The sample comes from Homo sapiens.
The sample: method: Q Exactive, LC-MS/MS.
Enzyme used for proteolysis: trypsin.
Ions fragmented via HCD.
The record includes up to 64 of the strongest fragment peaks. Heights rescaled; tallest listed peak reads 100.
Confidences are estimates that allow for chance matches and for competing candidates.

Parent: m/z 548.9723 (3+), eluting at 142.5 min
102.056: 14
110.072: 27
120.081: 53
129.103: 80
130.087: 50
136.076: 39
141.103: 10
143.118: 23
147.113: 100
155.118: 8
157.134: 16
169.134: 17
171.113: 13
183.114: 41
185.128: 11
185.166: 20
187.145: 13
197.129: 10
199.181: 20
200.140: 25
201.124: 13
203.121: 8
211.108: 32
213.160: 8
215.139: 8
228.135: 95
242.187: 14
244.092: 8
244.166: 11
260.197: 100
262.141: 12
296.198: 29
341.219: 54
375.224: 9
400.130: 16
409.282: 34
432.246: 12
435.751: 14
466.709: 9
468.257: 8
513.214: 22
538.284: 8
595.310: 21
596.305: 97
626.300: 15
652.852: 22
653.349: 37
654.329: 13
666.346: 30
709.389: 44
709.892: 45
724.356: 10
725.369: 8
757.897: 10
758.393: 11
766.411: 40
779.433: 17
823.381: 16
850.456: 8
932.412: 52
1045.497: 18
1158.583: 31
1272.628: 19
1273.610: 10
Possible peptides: {"LNLIPRVDGEYDLK": "99%"}
Modifications: none
Error: +4.1 ppm
Intensity explained: 54%
Bonds covered: 9 of 13
From protein: Vacuolar protein sorting-associated protein 33B (VPS33B, Q9H267)
Precursor neutral mass: 1643.895 Da
Marked peaks: [(102.06, "immonium E"), (129.10, "y1-H2O"), (130.09, "y1-NH3"), (136.08, "immonium Y"), (147.11, "y1"), (200.14, "a2"), (211.11, "b2-NH3"), (228.14, "b2"), (242.19, "y2-H2O"), (260.20, "y2"), (341.22, "b3"), (375.22, "y3"), (468.26, "internal PRVD"), (538.28, "y4"), (596.31, "y10++"), (652.85, "y11++"), (709.39, "y12++"), (709.89, "y12++ isotope"), (724.36, "y6"), (757.90, "y13-NH3++"), (758.39, "y13-NH3++ isotope"), (766.41, "y13++")]